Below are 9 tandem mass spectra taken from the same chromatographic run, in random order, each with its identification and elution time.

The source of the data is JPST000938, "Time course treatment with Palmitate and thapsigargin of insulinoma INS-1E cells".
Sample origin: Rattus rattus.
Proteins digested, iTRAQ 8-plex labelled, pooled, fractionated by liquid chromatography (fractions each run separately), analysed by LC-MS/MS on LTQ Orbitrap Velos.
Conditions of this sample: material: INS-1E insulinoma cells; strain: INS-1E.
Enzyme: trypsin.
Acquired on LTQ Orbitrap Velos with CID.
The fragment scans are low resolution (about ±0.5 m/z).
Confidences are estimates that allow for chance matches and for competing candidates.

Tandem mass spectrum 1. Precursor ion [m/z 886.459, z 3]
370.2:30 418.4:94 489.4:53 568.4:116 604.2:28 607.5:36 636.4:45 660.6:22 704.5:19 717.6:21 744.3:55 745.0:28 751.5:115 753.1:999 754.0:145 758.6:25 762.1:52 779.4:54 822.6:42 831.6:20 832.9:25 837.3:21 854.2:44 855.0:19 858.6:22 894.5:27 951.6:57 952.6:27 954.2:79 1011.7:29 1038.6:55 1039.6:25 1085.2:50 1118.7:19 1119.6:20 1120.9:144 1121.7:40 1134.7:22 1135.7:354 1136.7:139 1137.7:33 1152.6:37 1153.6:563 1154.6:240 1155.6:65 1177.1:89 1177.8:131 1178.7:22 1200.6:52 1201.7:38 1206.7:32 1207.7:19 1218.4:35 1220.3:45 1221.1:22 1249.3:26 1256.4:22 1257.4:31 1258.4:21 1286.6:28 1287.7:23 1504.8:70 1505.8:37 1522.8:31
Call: [iTRAQ8plex]-IAFDAESDPSNAPGSGTEK[iTRAQ8plex]R (secure)
Ions assigned:
  607.5 y2
  894.5 y5
  1135.7 y8
  568.4 y8^2
  1206.7 y9
  753.1 y12^2
  854.2 y14^2
  954.2 y16^2
  1011.7 y17^2
  1085.2 y18^2
  1120.9 y19^2
  418.4 b1
  489.4 b2
  636.4 b3
  751.5 b4
  822.6 b5
  951.6 b6
  1153.6 b8
  1522.8 b12
  1136.7 y8 isotope
  1154.6 b8 isotope
  1207.7 y9 isotope
Elution time: 47.5 minutes

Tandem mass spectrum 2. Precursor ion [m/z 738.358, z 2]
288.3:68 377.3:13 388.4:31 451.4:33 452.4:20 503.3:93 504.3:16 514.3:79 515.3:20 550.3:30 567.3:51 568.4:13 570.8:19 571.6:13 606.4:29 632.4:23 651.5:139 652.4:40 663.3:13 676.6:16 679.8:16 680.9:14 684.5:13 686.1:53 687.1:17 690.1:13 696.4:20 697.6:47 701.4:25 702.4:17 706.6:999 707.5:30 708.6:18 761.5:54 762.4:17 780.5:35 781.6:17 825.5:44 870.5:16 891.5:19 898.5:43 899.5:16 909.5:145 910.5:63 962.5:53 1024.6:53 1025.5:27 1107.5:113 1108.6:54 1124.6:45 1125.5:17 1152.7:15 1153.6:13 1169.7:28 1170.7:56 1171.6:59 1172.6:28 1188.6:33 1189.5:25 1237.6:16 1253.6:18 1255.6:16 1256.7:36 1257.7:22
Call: [iTRAQ8plex]-M[Oxidation]DEEHPELR (secure)
Ions assigned:
  288.3 y2
  514.3 y4
  651.5 y5
  780.5 y6
  909.5 y7
  1024.6 y8
  452.4 b1
  567.3 b2
  825.5 b4
  962.5 b5
  1188.6 b7
  550.3 b2-NH3
  1170.7 b7-H2O
  1171.6 b7-NH3
  515.3 y4 isotope
  568.4 b2 isotope
  652.4 y5 isotope
  781.6 y6 isotope
  910.5 y7 isotope
  1025.5 y8 isotope
  1172.6 b7-NH3 isotope
  1189.5 b7 isotope
Elution time: 12.1 minutes

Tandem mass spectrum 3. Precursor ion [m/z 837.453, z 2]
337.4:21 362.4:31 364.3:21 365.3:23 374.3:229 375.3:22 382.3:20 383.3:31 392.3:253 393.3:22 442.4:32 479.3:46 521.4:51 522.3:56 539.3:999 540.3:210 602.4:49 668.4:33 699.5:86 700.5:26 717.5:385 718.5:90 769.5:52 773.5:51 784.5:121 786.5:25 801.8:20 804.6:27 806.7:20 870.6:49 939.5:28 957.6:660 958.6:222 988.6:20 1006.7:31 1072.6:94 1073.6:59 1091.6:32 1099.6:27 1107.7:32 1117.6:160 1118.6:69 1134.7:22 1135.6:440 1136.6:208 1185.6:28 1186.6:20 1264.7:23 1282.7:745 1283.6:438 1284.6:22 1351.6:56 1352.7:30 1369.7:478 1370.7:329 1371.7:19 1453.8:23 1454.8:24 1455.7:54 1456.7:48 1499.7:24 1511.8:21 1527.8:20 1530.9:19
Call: [iTRAQ8plex]-SPLDSTTEPPAVR (secure)
Ions assigned:
  442.4 y4
  539.3 y5
  668.4 y6
  769.5 y7
  870.6 y8
  957.6 y9
  479.3 y9^2
  1072.6 y10
  1185.6 y11
  1282.7 y12
  392.3 b1
  602.4 b3
  717.5 b4
  804.6 b5
  1006.7 b7
  1135.6 b8
  1499.7 b12
  521.4 y5-H2O
  522.3 y5-NH3
  939.5 y9-H2O
  1264.7 y12-H2O
  699.5 b4-H2O
  786.5 b5-H2O
  988.6 b7-H2O
  1117.6 b8-H2O
  364.3 a1
  1107.7 a8
  393.3 b1 isotope
  540.3 y5 isotope
  700.5 b4-H2O isotope
  718.5 b4 isotope
  958.6 y9 isotope
  1073.6 y10 isotope
  1118.6 b8-H2O isotope
  1136.6 b8 isotope
  1186.6 y11 isotope
  1283.6 y12 isotope
Elution time: 46.4 minutes

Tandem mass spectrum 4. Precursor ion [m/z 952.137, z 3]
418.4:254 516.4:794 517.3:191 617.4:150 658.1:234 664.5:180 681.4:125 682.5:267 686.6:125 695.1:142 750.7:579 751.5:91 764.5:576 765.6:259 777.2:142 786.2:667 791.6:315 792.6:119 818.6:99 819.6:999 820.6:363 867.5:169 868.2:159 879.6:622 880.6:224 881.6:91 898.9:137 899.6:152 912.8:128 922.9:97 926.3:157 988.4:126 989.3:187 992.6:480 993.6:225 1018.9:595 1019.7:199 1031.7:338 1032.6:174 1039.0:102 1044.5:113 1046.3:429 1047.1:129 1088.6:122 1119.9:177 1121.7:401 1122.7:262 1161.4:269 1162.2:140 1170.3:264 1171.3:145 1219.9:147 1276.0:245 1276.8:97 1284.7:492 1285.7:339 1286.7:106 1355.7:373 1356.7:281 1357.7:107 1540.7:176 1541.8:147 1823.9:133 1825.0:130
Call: [iTRAQ8plex]-ITYHPDGPEGQAYEIDFTPPFR (secure)
Ions assigned:
  516.4 y4
  617.4 y5
  764.5 y6
  879.6 y7
  992.6 y8
  1121.7 y9
  1284.7 y10
  1355.7 y11
  1540.7 y13
  1823.9 y16
  912.8 y16^2
  1018.9 y18^2
  418.4 b1
  682.5 b3
  819.6 b4
  1031.7 b6
  1088.6 b7
  658.1 b9^2
  686.6 b10^2
  750.7 b11^2
  786.2 b12^2
  867.5 b13^2
  988.4 b15^2
  1046.3 b16^2
  1119.9 b17^2
  1170.3 b18^2
  664.5 b3-H2O
  777.2 b12-H2O^2
  1161.4 b18-H2O^2
  517.3 y4 isotope
  765.6 y6 isotope
  820.6 b4 isotope
  880.6 y7 isotope
  993.6 y8 isotope
  1032.6 b6 isotope
  1122.7 y9 isotope
  1285.7 y10 isotope
  1356.7 y11 isotope
  1541.8 y13 isotope
  1825.0 y16 isotope
Elution time: 73.1 minutes

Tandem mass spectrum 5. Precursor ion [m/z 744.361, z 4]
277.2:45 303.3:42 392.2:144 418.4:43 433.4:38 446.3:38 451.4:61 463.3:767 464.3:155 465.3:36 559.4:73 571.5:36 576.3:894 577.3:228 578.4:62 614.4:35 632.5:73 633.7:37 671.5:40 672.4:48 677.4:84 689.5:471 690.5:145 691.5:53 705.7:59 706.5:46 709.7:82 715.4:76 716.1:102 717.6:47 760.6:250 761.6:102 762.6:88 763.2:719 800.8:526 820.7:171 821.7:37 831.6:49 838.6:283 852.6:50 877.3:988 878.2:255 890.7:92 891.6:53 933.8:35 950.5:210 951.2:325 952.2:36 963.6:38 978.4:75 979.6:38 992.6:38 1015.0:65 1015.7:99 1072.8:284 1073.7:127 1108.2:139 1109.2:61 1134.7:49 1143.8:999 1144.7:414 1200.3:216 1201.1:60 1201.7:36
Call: [iTRAQ8plex]-QC[Carbamidomethyl]QEGAYLRNDIFEDAAILC[Carbamidomethyl]QR (probable)
Ions assigned:
  303.3 y2
  463.3 y3
  576.3 y4
  689.5 y5
  760.6 y6
  831.6 y7
  433.4 b1
  978.4 b6
  763.2 b10^2
  820.7 b11^2
  877.3 b12^2
  1015.0 b14^2
  1072.8 b15^2
  1108.2 b16^2
  1143.8 b17^2
  1200.3 b18^2
  446.3 y3-NH3
  559.4 y4-NH3
  671.5 y5-H2O
  672.4 y5-NH3
  950.5 b13^2 or a6
  464.3 y3 isotope
  577.3 y4 isotope
  690.5 y5 isotope
  761.6 y6 isotope
Elution time: 75.9 minutes

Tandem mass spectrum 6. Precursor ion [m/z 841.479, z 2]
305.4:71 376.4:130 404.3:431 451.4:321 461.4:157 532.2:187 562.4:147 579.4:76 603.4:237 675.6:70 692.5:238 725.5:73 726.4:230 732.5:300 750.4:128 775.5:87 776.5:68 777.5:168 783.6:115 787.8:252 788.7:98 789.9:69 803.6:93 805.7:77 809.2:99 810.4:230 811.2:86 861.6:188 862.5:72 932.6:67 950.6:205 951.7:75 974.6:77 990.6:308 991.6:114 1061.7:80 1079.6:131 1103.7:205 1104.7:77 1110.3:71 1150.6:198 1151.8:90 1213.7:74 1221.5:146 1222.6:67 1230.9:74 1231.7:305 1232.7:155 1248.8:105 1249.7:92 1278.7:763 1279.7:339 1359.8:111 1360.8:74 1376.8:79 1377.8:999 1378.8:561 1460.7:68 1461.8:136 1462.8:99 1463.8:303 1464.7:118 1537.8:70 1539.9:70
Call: [iTRAQ8plex]-VGAAEEELQK[iTRAQ8plex] (secure)
Ions assigned:
  451.4 y1
  579.4 y2
  692.5 y3
  950.6 y5
  1079.6 y6
  1150.6 y7
  1278.7 y9
  404.3 b1
  461.4 b2
  532.2 b3
  603.4 b4
  732.5 b5
  861.6 b6
  990.6 b7
  1103.7 b8
  1231.7 b9
  562.4 y2-NH3
  675.6 y3-NH3
  803.6 y4-H2O
  932.6 y5-H2O
  1061.7 y6-H2O
  1213.7 b9-H2O
  376.4 a1
  862.5 b6 isotope
  951.7 y5 isotope
  991.6 b7 isotope
  1104.7 b8 isotope
  1151.8 y7 isotope
  1232.7 b9 isotope
  1279.7 y9 isotope
Elution time: 54.0 minutes

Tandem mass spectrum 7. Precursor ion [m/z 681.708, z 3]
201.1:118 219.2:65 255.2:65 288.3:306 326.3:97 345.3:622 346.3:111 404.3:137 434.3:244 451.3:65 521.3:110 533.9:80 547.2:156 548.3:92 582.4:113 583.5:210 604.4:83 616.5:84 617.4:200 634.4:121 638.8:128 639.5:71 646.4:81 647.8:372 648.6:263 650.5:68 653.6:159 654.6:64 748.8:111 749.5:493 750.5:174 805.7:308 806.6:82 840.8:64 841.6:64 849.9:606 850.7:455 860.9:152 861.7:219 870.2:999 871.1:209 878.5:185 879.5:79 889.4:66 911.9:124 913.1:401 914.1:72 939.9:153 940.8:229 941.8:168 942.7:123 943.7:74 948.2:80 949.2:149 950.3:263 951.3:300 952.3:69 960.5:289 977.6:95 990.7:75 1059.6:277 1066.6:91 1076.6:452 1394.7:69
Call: [iTRAQ8plex]-ESLDEVSK[iTRAQ8plex]SDLGR (secure)
Ions assigned:
  345.3 y3
  547.2 y5
  1066.6 y7
  533.9 y7^2
  583.5 y8^2
  647.8 y9^2
  805.7 y12^2
  434.3 b1
  521.3 b2
  634.4 b3
  749.5 b4
  878.5 b5
  977.6 b6
  748.8 b8^2
  849.9 b10^2
  616.5 b3-H2O
  750.5 b4 isotope
  879.5 b5 isotope
Elution time: 48.8 minutes

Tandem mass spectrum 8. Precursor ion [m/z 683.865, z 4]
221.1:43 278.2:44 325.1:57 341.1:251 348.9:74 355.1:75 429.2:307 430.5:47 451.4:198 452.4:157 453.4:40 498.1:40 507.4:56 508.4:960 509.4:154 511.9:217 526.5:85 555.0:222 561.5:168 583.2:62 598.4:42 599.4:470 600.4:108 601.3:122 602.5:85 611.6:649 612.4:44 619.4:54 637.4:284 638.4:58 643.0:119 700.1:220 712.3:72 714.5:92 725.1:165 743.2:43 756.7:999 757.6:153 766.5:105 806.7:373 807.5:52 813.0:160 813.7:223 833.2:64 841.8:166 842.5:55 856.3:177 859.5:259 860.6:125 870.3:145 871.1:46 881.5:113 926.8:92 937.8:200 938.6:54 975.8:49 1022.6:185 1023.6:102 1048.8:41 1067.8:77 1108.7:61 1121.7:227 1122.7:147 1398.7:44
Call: [iTRAQ8plex]-FFPYYVYNIIGGLDEEGK[iTRAQ8plex] (secure)
Ions assigned:
  451.4 y1
  508.4 y2
  637.4 y3
  766.5 y4
  881.5 y5
  526.5 y7^2
  1108.7 y8
  555.0 y8^2
  611.6 y9^2
  725.1 y11^2
  806.7 y12^2
  856.3 y13^2
  937.8 y14^2
  1067.8 y16^2
  599.4 b2
  859.5 b4
  1022.6 b5
  511.9 b5^2
  1121.7 b6
  643.0 b7^2
  1398.7 b8
  700.1 b8^2
  756.7 b9^2
  813.0 b10^2
  841.8 b11^2
  870.3 b12^2
  926.8 b13^2
  1048.8 b15^2
  619.4 y3-H2O
  509.4 y2 isotope
  600.4 b2 isotope
  638.4 y3 isotope
  860.6 b4 isotope
  1023.6 b5 isotope
  1122.7 b6 isotope
Elution time: 94.3 minutes

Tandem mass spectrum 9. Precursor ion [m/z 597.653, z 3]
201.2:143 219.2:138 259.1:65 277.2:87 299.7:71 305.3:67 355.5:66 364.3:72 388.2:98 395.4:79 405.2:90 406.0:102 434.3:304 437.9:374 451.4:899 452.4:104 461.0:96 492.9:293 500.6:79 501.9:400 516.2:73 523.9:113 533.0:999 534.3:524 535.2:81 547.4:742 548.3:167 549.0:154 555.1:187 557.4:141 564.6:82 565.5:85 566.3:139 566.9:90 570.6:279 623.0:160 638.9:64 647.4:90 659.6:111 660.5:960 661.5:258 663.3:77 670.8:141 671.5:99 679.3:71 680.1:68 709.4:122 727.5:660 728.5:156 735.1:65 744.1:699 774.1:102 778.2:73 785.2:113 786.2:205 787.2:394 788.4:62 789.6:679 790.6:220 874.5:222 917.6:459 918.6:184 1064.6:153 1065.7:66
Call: [iTRAQ8plex]-EIIEQM[Oxidation]EM[Oxidation]K[iTRAQ8plex] (secure)
Ions assigned:
  451.4 y1
  299.7 y2^2
  727.5 y3
  364.3 y3^2
  874.5 y4
  437.9 y4^2
  501.9 y5^2
  566.3 y6^2
  623.0 y7^2
  679.3 y8^2
  434.3 b1
  547.4 b2
  660.5 b3
  789.6 b4
  395.4 b4^2
  917.6 b5
  1064.6 b6
  533.0 b6^2
  709.4 y3-H2O
  492.9 y5-H2O^2
  557.4 y6-H2O^2
  523.9 b6-H2O^2
  452.4 y1 isotope
  548.3 b2 isotope
  661.5 b3 isotope
  728.5 y3 isotope
  790.6 b4 isotope
  918.6 b5 isotope
  1065.7 b6 isotope
Elution time: 40.4 minutes